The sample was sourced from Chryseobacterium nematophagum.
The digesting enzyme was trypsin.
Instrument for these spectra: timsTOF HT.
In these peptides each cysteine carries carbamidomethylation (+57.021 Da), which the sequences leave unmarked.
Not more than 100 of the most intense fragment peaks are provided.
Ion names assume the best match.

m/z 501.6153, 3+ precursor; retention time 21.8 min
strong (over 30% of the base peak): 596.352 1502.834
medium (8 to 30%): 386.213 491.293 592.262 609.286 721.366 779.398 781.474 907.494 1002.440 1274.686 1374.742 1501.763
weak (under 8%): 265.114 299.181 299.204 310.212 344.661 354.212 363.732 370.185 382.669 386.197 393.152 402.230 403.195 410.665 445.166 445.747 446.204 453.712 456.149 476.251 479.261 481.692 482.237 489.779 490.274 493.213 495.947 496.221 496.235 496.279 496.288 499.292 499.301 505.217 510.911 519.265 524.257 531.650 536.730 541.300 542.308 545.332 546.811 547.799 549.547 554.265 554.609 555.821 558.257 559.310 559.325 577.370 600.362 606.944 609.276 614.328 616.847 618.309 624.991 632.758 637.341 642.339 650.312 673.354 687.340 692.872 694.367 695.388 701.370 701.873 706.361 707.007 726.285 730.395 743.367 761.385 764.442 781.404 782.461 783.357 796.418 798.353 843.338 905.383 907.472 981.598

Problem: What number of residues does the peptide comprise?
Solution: Residues: 13.

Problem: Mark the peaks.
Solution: 386.213 = y3 +PNR; 499.301 = y4 +L; 596.352 = y5 +P; 781.474 = y7 +GK; 981.598 = y9 +SI; 491.293 = y9++; 555.821 = y10++ +E; 637.341 = y11++ +Y; 1374.742 = y12 +T; 609.286 = b5; 779.398 = b7 +IG; 907.494 = b8 +K; 559.310 = b10++ +PL; 354.212 = y6-NH3++; 764.442 = y7-NH3; 546.811 = y10-H2O++; 592.262 = b5-NH3; 761.385 = b7-H2O; 495.947 = p-NH3+++; 1502.834 = p; 496.279 = p-NH3+++ isotope

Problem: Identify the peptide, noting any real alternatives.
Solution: KTYESIGKPLPNR
Probability correct: 99%
Next best: n/a

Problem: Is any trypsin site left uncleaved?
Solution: 1 missed: after K1.

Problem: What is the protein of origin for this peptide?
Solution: Dihydrofolate reductase (D1631_05045, A0A3M7TCQ6), residues 45 to 57; the same sequence is also encoded elsewhere (other genes: 1).

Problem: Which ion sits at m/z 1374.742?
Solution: The peak at m/z 1374.742 comes from y12, that is, the last 12 residues (TYESIGKPLPNR), charge 1+.

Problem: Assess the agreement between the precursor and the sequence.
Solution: The calculated value is m/z 501.6157, and the resulting error is -0.8 ppm.